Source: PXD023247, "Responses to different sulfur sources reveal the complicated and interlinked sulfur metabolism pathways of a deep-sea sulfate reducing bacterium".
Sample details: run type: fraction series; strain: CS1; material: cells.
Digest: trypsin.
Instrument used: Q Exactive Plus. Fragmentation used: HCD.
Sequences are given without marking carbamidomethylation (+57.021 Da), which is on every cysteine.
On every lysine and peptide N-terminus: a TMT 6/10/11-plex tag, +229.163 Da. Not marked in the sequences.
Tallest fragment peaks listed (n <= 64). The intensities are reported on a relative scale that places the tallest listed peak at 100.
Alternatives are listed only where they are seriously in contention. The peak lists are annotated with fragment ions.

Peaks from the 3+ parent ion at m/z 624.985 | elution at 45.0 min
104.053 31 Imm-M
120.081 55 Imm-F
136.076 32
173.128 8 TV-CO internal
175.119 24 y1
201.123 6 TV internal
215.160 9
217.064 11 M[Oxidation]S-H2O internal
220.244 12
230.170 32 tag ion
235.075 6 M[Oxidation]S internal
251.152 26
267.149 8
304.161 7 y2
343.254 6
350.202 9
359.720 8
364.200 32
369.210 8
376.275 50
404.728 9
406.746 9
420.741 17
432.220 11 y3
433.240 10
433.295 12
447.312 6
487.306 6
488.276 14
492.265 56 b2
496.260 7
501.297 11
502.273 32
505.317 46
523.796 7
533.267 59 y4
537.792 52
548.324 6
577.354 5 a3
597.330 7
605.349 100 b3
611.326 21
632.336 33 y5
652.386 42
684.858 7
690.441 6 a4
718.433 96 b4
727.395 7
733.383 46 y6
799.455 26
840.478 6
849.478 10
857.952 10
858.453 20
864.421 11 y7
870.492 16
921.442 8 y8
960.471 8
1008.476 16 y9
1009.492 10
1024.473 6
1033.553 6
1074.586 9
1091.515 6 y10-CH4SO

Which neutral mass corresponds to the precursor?
Neutral mass: 1871.933 Da; formula: (m/z − 1.00728) × 3.

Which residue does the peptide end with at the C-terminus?
Arginine, symbol R.

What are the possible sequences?
FDIIM[Oxidation]SGMTVTQER
Confidence: 0.98
Probably mixed in: RDPEIYAFFEK (3+), giving y1 376.275, b2 501.297, y2 505.317, y3 652.386, b4 727.395, y4 799.455, b5 840.478, y5 870.492, y6 1033.553